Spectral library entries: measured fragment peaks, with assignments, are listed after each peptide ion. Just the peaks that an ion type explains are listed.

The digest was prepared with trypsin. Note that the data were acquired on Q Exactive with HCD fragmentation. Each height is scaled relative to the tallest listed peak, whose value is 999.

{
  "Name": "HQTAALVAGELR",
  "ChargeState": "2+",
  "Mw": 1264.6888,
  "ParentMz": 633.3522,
  "peak_list": [[1128.635,284,"y11"],[1000.578,999,"y10"],[899.532,232,"y9"],[828.501,128,"y8"],[757.460,145,"y7"],[644.372,169,"y6"],[624.348,353,"prec-H2O++"],[555.819,170,"y11-H2O++"],[545.303,188,"y5"],[367.172,95,"b3"],[288.203,243,"y2"],[284.196,102,"internal ALV"],[266.125,739,"b2"],[249.098,383,"b2-NH3"],[248.114,121,"b2-H2O"],[175.119,484,"y1"],[110.072,993,"immonium H"],[101.071,95,"immonium Q"]]
}
Conf.: 99%

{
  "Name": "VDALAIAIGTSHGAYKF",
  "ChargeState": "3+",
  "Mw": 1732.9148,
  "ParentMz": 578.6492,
  "peak_list": [[1151.583,386,"y11"],[1080.542,328,"y10"],[967.464,742,"y9"],[910.445,137,"y8"],[809.397,117,"y7"],[722.362,121,"y6"],[632.839,134,"y12++"],[585.300,116,"y5"],[576.296,325,"y11++"],[540.779,231,"y10++"],[371.192,388,"internal DALA"],[369.250,144,"internal ALAI"],[300.155,353,"internal DAL"],[294.182,178,"y2"],[286.140,864,"b3"],[256.165,646,"internal ALA"],[215.103,999,"b2"],[187.108,345,"a2"],[136.076,301,"immonium Y"],[120.081,416,"immonium F"]]
}
Conf.: 99%